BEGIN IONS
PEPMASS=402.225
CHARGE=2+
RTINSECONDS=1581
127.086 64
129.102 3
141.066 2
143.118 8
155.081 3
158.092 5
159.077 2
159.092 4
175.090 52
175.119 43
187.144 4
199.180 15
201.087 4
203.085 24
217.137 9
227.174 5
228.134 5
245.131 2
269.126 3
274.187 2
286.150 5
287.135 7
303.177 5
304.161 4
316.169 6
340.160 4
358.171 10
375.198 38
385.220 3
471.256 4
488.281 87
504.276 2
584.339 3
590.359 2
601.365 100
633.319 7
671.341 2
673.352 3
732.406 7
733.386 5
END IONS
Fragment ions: 158.092 y1-17; 175.090 a2; 175.119 y1; 199.180 int. II-28; 201.087 int. AE; 203.085 b2; 217.137 int. MI-28; 227.174 int. II; 245.131 int. MI; 286.150 y2-18; 287.135 y2-17; 304.161 y2; 316.169 b3; 358.171 y3-17; 375.198 y3; 471.256 y4-17; 488.281 y4; 584.339 y5-17; 601.365 y5; 732.406 y6
Interpretation: AMIIAER (prob. 99%)
Matched intensity: 76%
Bonds covered: 6 of 6
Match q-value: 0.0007
Protein: Small ribosomal subunit protein mS34 (MRPS34, P82930)
Organism: Homo sapiens
Residues whose order the peaks leave open: none

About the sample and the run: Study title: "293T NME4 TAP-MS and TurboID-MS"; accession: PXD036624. Sample species: Homo sapiens. The sample: strain: HEK293T; material: cells; treatment: bait: NME4. Digestion was done with trypsin. Instrument: Q Exactive HF (fragmentation by HCD).